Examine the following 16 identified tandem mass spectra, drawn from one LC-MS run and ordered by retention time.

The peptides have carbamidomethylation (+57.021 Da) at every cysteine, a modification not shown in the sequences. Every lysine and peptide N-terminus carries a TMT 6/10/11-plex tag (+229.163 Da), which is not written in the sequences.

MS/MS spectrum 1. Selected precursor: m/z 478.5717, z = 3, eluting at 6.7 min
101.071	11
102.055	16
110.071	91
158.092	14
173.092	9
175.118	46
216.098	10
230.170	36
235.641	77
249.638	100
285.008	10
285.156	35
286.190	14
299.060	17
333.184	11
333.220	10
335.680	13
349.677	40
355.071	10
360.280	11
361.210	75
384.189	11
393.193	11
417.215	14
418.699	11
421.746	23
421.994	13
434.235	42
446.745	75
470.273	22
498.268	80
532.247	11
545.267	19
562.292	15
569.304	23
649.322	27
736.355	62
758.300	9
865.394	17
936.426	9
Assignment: MHAESSQTSAR
Match confidence: confident
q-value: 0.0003
Source protein: Condensin-2 complex subunit D3 (NCAPD3, A0A8V1A9M5)
Residues whose order the peaks leave open: S9-A10
Peak identities: 101.07 [imm Q], 102.06 [imm E], 110.07 [imm H], 158.09 [y1-NH3], 175.12 [y1], 216.10 [internal SQ], 230.17 [intact tag], 249.64 [b2 2+], 285.16 [b3 2+], 333.18 [y3], 349.68 [b4 2+], 361.21 [b1], 384.19 [b5-H2O 2+], 393.19 [b5 2+], 434.24 [y4], 470.27 [a2], 498.27 [b2], 545.27 [y5-NH3], 562.29 [y5], 569.30 [b3], 649.32 [y6], 736.36 [y7], 865.39 [y8], 936.43 [y9]

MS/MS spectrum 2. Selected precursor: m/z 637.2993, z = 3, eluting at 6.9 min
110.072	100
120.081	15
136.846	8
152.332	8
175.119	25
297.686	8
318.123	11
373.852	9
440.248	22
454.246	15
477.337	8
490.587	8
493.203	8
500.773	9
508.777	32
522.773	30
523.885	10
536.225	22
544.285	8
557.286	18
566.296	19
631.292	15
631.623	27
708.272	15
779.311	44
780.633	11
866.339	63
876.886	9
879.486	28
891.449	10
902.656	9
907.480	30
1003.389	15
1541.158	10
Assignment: RAESSFHSAGDNSCR
Match confidence: fairly confident
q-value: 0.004
Source protein: Xylosyltransferase 1 (XYLT1, A0A8V0Z938)
Residues whose order the peaks leave open: R1-F6, G10-D11, N12-C14
Peak identities: 110.07 [imm H], 120.08 [imm F], 175.12 [y1], 318.12 [y2-NH3], 454.25 [b6 2+], 493.20 [y9-H2O 2+], 522.77 [b7 2+], 536.23 [y4], 557.29 [b8-H2O 2+], 566.30 [b8 2+], 631.29 [p-H2O 3+], 631.62 [p-NH3 3+], 708.27 [y6], 779.31 [y7], 866.34 [y8], 879.49 [a6], 907.48 [b6], 1003.39 [y9]

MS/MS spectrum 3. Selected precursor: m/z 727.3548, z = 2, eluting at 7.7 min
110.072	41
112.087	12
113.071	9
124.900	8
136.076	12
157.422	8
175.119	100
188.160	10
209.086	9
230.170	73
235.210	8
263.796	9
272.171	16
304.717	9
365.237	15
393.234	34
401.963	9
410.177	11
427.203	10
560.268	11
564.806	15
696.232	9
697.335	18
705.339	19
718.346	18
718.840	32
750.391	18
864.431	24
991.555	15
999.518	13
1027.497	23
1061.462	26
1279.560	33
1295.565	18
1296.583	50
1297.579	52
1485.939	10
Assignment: YTQQNYHDR
Match confidence: fairly confident
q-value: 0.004
Residues whose order the peaks leave open: T2-Q4, H7-D8
Peak identities: 110.07 [imm H], 112.09 [imm R-NH3], 136.08 [imm Y], 175.12 [y1], 230.17 [intact tag], 365.24 [a1], 393.23 [b1], 410.18 [y3-NH3], 427.20 [y3], 718.35 [p-H2O 2+], 718.84 [p-NH3 2+], 750.39 [b4], 864.43 [b5], 1027.50 [b6], 1061.46 [y8], 1279.56 [b8]

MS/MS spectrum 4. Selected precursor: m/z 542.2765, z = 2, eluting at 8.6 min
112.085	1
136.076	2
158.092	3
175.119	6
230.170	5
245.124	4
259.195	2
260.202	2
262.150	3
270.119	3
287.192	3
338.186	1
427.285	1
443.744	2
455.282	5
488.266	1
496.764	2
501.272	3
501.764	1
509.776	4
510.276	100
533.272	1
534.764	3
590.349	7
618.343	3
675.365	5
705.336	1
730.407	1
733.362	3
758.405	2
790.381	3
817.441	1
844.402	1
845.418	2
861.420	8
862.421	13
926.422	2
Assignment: GPAYGM(+15.99)SR
Match confidence: confident
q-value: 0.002
Source protein: Transgelin (TAGLN, P19966)
Residues whose order the peaks leave open: P2-A3
Peak identities: 112.09 [imm R-NH3], 136.08 [imm Y], 158.09 [y1-NH3], 175.12 [y1], 230.17 [intact tag], 245.12 [y2-NH3], 259.20 [a1], 262.15 [y2], 287.19 [b1], 427.29 [a3], 455.28 [b3], 510.28 [p-CH4SO 2+], 533.27 [p-H2O 2+], 590.35 [a4], 618.34 [b4], 675.37 [b5], 733.36 [y7-CH4SO], 758.41 [b6-CH4SO]

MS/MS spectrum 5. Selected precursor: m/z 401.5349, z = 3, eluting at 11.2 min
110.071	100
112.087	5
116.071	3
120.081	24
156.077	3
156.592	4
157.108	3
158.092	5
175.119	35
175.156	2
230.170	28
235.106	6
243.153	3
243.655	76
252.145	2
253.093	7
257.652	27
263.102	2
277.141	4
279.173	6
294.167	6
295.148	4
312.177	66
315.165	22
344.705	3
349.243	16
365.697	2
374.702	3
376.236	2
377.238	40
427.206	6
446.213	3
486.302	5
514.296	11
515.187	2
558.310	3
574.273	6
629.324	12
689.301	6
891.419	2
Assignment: FHDFDHR
Match confidence: confident
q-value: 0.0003
Residues whose order the peaks leave open: none
Peak identities: 110.07 [imm H], 112.09 [imm R-NH3], 120.08 [imm F], 156.59 [y2 2+], 157.11 [y1-H2O], 158.09 [y1-NH3], 175.12 [y1], 230.17 [intact tag], 235.11 [internal DF-CO], 253.09 [internal HD], 257.65 [b2 2+], 263.10 [internal DF], 294.17 [y2-H2O], 295.15 [y2-NH3], 312.18 [y2], 315.17 [b3 2+], 349.24 [a1], 377.24 [b1], 427.21 [y3], 446.21 [b5 2+], 486.30 [a2], 514.30 [b2], 515.19 [internal HDFD], 574.27 [y4], 629.32 [b3], 689.30 [y5], 891.42 [b5]

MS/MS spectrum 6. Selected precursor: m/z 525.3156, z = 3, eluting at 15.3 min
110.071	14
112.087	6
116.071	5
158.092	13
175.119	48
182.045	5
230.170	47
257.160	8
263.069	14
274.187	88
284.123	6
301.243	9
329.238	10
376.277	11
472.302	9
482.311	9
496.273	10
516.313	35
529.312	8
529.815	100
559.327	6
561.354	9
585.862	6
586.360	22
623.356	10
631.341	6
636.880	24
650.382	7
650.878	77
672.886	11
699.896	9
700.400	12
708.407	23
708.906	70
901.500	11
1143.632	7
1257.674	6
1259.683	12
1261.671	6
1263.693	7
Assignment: VQKEDIEVR
Match confidence: confident
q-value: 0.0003
Residues whose order the peaks leave open: K3-E4
Peak identities: 112.09 [imm R-NH3], 158.09 [y1-NH3], 175.12 [y1], 230.17 [intact tag], 257.16 [y2-NH3], 274.19 [y2], 301.24 [a1], 329.24 [b1], 472.30 [b4 2+], 516.31 [y4], 529.82 [b5 2+], 559.33 [y7 2+], 586.36 [b6 2+], 623.36 [y8 2+], 631.34 [y5], 650.88 [b7 2+]

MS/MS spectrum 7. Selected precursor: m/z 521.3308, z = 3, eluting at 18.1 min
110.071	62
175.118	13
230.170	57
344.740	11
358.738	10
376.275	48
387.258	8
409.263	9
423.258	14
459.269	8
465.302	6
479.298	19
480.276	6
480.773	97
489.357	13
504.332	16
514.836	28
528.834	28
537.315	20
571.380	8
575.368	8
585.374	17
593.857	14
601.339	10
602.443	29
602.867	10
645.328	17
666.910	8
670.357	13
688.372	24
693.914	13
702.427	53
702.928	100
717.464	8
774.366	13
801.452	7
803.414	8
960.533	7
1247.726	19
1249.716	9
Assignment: KEEDLLK
Match confidence: confident
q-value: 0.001
Source protein: Nucleolar RNA helicase 2 (LOC423693, A0A8V0ZTR5)
Residues whose order the peaks leave open: K1-E2
Peak identities: 230.17 [intact tag], 358.74 [b2 2+], 376.28 [y1], 423.26 [b3 2+], 480.77 [b4 2+], 489.36 [y2], 537.32 [b5 2+], 593.86 [b6 2+], 602.44 [y3], 717.46 [y4], 960.53 [b4]

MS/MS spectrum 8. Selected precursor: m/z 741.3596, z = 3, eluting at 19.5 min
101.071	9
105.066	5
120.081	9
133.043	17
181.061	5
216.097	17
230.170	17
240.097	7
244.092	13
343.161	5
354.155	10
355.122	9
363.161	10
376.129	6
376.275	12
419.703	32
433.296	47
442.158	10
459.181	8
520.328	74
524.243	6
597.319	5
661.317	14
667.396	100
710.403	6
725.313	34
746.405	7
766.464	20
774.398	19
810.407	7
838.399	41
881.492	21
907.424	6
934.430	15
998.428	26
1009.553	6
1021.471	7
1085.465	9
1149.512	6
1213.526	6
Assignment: M(+15.99)M(+15.99)SNLCSQQDVFSGK
Match confidence: confident
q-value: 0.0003
Source protein: Albumin (ALB, P19121)
Residues whose order the peaks leave open: M1-M2, S3-N4
Peak identities: 101.07 [imm Q], 120.08 [imm F], 133.04 [imm C(cam)], 216.10 [internal SQ], 230.17 [intact tag], 244.09 [internal QD], 343.16 [internal QDV], 376.13 [internal CSQ], 376.28 [y1], 433.30 [y2], 459.18 [internal SQQD], 520.33 [y3], 524.24 [b2], 661.32 [b4-CH4SO], 667.40 [y4], 725.31 [b4], 766.46 [y5], 774.40 [b5-CH4SO], 810.41 [a5], 838.40 [b5], 881.49 [y6], 934.43 [b6-CH4SO], 998.43 [b6], 1009.55 [y7], 1085.47 [b7], 1213.53 [b8]

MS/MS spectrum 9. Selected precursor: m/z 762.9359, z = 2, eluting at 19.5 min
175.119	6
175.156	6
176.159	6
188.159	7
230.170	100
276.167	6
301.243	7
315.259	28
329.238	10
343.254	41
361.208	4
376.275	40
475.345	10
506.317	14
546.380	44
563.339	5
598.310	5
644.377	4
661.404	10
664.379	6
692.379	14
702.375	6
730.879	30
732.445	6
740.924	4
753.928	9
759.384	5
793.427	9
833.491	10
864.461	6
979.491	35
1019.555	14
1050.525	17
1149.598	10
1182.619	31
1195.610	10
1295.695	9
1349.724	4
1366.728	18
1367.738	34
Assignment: IYGETADAVK
Match confidence: confident
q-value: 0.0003
Residues whose order the peaks leave open: none
Peak identities: 230.17 [intact tag], 315.26 [a1], 343.25 [b1], 376.28 [y1], 475.35 [y2], 506.32 [b2], 546.38 [y3], 563.34 [b3], 644.38 [y4-NH3], 661.40 [y4], 692.38 [b4], 732.45 [y5], 753.93 [p-H2O 2+], 793.43 [b5], 833.49 [y6], 864.46 [b6], 979.49 [b7], 1019.56 [y8], 1050.53 [b8], 1149.60 [b9], 1182.62 [y9]

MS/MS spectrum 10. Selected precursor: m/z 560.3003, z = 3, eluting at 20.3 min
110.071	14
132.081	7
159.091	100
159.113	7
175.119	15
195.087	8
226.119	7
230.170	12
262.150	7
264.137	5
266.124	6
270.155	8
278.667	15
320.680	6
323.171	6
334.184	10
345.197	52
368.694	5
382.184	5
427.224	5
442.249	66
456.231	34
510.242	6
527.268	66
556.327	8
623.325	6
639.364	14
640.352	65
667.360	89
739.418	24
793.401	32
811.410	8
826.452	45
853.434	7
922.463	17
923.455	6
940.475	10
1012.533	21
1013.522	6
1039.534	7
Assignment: DPPQWSVLAGHSR
Match confidence: confident
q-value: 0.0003
Source protein: Talin-1 (TLN1, P54939)
Residues whose order the peaks leave open: P3-Q4, G10-H11
Peak identities: 110.07 [imm H], 159.09 [imm W], 175.12 [y1], 195.09 [internal GH], 226.12 [internal PQ], 230.17 [intact tag], 262.15 [y2], 264.14 [y5 2+], 266.12 [internal AGH], 320.68 [y6 2+], 323.17 [internal PPQ], 345.20 [b1], 382.18 [y3-NH3], 442.25 [b2], 456.23 [y4], 510.24 [y5-NH3], 527.27 [y5], 623.33 [y6-NH3], 639.36 [a4], 640.35 [y6], 667.36 [b4], 739.42 [y7], 826.45 [y8], 853.43 [b5], 922.46 [b6-H2O], 940.48 [b6], 1012.53 [y9], 1039.53 [b7]

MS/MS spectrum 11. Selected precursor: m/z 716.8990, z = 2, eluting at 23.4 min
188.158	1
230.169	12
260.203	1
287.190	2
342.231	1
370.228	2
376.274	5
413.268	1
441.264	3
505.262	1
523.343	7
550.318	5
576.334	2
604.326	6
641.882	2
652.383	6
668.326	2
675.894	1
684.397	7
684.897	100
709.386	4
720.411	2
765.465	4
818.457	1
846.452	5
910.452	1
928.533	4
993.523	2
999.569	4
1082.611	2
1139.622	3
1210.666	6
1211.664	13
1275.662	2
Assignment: GM(+15.99)AYIEFK
Match confidence: confident
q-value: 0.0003
Source protein: Nucleolin (NCL, P15771)
Residues whose order the peaks leave open: none
Peak identities: 230.17 [intact tag], 287.19 [b1], 370.23 [b2-CH4SO], 376.27 [y1], 441.26 [b3-CH4SO], 505.26 [b3], 523.34 [y2], 604.33 [b4-CH4SO], 652.38 [y3], 668.33 [b4], 684.90 [p-CH4SO 2+], 765.47 [y4], 846.45 [b6-CH4SO], 910.45 [b6], 928.53 [y5], 993.52 [b7-CH4SO], 999.57 [y6], 1082.61 [y7-CH4SO]

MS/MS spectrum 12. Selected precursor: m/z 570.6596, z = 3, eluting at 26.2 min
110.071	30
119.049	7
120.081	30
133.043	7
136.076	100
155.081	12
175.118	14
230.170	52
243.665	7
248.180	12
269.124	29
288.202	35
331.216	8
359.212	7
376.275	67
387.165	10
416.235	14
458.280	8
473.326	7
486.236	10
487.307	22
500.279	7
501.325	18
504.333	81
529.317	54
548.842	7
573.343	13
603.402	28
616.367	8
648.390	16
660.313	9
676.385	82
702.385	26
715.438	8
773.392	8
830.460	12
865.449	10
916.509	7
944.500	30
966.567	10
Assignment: EGLFPGNYVQK
Match confidence: confident
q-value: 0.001
Residues whose order the peaks leave open: P5-G6
Peak identities: 120.08 [imm F], 136.08 [imm Y], 155.08 [internal PG], 230.17 [intact tag], 269.12 [internal PGN], 331.22 [a1], 359.21 [b1], 376.28 [y1], 416.24 [b2], 487.31 [y2-NH3], 501.33 [a3], 504.33 [y2], 529.32 [b3], 603.40 [y3], 648.39 [a4], 676.39 [b4], 830.46 [b6], 916.51 [a7], 944.50 [b7]
Probable co-eluting peptide: TLEEYAICPDLR/3 at m/z 570.30, with 175.12 [y1], 288.20 [y2], 500.28 [y4], 573.34 [b3], 660.31 [y5], 702.39 [b4], 773.39 [y6], 865.45 [b5]

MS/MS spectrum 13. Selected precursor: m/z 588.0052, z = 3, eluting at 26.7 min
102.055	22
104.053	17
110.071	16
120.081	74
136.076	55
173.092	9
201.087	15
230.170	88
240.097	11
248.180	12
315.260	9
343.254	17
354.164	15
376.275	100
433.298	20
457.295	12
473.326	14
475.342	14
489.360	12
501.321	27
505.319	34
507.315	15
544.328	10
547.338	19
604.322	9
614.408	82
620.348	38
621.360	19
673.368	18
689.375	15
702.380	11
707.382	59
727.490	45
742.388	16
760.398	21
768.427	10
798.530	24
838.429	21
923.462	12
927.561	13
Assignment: IASLIAEQSDEK
Match confidence: confident
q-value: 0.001
Source protein: Ring finger protein 214 (RNF214, A0A8V0ZZE9)
Residues whose order the peaks leave open: A2-S3
Peak identities: 102.06 [imm E], 173.09 [internal AE-CO], 201.09 [internal AE], 230.17 [intact tag], 315.26 [a1], 343.25 [b1], 376.28 [y1], 473.33 [a3], 501.32 [b3], 505.32 [y2], 614.41 [b4], 620.35 [y3], 689.38 [y4-H2O], 707.38 [y4], 727.49 [b5], 798.53 [b6], 927.56 [b7]

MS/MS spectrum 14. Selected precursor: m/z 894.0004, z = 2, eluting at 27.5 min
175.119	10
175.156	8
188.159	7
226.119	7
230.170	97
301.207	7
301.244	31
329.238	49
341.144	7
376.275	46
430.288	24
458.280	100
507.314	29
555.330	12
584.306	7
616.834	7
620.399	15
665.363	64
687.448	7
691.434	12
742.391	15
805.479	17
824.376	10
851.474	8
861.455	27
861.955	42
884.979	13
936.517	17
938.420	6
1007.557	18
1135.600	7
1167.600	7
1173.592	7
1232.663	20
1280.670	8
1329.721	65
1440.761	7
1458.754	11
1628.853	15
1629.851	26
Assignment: VEPPQAMNALMK
Match confidence: confident
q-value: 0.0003
Source protein: Interleukin enhancer binding factor 3-like protein (ILF3, I3VQH4)
Residues whose order the peaks leave open: none
Peak identities: 226.12 [internal PQ], 230.17 [intact tag], 301.24 [a1], 329.24 [b1], 376.28 [y1], 430.29 [a2], 458.28 [b2], 507.31 [y2], 555.33 [b3], 616.83 [y9 2+], 620.40 [y3], 665.36 [y10 2+], 691.43 [y4], 805.48 [y5], 851.47 [b6], 936.52 [y6], 1007.56 [y7], 1135.60 [y8], 1167.60 [b9], 1232.66 [y9], 1280.67 [b10], 1329.72 [y10], 1440.76 [y11-H2O], 1458.75 [y11]

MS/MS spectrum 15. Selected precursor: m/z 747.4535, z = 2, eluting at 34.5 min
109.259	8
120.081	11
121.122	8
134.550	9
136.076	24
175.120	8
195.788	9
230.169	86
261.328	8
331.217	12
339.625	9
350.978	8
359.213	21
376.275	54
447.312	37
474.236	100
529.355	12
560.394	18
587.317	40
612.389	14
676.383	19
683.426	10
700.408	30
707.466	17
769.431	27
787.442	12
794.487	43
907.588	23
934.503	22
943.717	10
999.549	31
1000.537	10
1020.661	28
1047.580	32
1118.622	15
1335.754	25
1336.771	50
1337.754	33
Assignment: EDILSFLAK
Match confidence: confident
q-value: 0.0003
Source protein: Dihydrolipoamide acetyltransferase component of pyruvate dehydrogenase complex (DBT, A0A8V1A234)
Residues whose order the peaks leave open: none
Peak identities: 120.08 [imm F], 230.17 [intact tag], 331.22 [a1], 359.21 [b1], 376.28 [y1], 447.31 [y2], 474.24 [b2], 560.39 [y3], 587.32 [b3], 700.41 [b4], 707.47 [y4], 769.43 [b5-H2O], 787.44 [b5], 794.49 [y5], 907.59 [y6], 934.50 [b6], 1020.66 [y7], 1047.58 [b7], 1118.62 [b8]

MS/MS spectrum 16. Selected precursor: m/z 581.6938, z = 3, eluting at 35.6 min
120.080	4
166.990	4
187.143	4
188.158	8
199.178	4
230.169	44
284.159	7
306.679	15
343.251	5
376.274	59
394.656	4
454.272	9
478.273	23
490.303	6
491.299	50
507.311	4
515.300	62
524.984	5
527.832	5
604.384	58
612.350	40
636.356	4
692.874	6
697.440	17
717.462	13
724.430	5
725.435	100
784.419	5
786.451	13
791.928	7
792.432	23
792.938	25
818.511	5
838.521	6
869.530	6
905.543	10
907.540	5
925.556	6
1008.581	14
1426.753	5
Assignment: GLDPLISTLIDK
Match confidence: confident
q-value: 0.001
Source protein: Glypican 2 (GPC2, A0A8V0ZXK1)
Residues whose order the peaks leave open: G1-D3
Peak identities: 230.17 [intact tag], 376.27 [y1], 491.30 [y2], 515.30 [b3], 604.38 [y3], 612.35 [b4], 697.44 [a5], 717.46 [y4], 725.44 [b5], 818.51 [y5], 838.52 [b6], 905.54 [y6], 907.54 [b7-H2O], 925.56 [b7], 1008.58 [b8-H2O]

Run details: Sampled organism(s): Gallus gallus. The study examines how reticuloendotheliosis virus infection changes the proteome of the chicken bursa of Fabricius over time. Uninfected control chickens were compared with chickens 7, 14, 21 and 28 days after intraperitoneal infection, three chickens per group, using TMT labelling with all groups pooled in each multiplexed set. Cleavage enzyme: trypsin. The spectra come from Q Exactive Plus, and fragmentation was by HCD.